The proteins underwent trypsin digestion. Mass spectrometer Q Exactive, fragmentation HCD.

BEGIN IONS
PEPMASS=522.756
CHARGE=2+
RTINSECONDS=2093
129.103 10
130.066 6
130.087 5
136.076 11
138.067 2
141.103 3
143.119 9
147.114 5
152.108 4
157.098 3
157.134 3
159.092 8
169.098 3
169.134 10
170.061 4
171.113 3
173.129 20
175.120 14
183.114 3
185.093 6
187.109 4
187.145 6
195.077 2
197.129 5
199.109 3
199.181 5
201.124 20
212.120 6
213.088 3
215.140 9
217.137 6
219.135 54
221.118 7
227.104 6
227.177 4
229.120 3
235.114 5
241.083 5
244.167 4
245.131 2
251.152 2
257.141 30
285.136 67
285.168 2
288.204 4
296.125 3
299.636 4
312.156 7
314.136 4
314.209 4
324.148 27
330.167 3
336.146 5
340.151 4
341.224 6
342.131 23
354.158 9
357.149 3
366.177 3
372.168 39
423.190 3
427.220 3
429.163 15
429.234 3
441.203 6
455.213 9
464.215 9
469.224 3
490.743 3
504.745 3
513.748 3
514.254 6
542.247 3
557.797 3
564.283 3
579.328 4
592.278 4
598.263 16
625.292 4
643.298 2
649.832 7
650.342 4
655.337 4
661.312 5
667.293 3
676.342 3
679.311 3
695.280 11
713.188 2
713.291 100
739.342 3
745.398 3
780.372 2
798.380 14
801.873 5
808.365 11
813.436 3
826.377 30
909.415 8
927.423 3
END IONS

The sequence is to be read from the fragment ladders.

Precursor (2+) at m/z 522.756: neutral mass 1043.497 Da.

Reading from the N-terminal end, the b series starts at a proton (1.007):
b2 285.136: +284.129 = a gap consistent with F + H
b3 372.168: +87.032 = S
b4 469.224: +97.056 = P
b5 598.263: +129.039 = E
b6 713.291: +115.028 = D
b7 826.377: +113.086 = L/I
b8 927.423: +101.046 = T
From the last b ion to the whole peptide (MH+ - H2O): 99.07 = V

What the steps support is [284.129 Da]SPEDLTV; they leave the rest open. I and L are not distinguished.

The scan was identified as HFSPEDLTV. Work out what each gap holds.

284.129 = HF (calculated 284.127)
Calculated mass 1043.492 Da; observed 1043.497 Da.

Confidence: near certain
Assignments:
  157.098 internal-SP-CO
  185.093 internal-SP
  187.145 internal-LT-CO
  197.129 internal-LT-H2O
  199.109 internal-PE-CO
  201.124 y2-H2O
  215.140 internal-LT
  219.135 y2
  227.104 internal-PE
  229.120 internal-DL
  235.114 b4(2+)
  257.141 a2
  285.136 b2
  296.125 internal-SPE-H2O
  299.636 b5(2+)
  312.156 internal-DLT-H2O
  314.136 internal-SPE
  314.209 y3-H2O
  330.167 internal-DLT
  342.131 internal-PED
  354.158 b3-H2O
  357.149 b6(2+)
  372.168 b3
  429.163 internal-SPED
  429.234 y4-H2O
  455.213 b8-H2O(2+)
  464.215 b8(2+)
  469.224 b4
  513.748 parent-H2O(2+)
  598.263 b5
  655.337 y6-H2O
  695.280 b6-H2O
  713.291 b6
  798.380 a7
  808.365 b7-H2O
  826.377 b7
  909.415 b8-H2O
  927.423 b8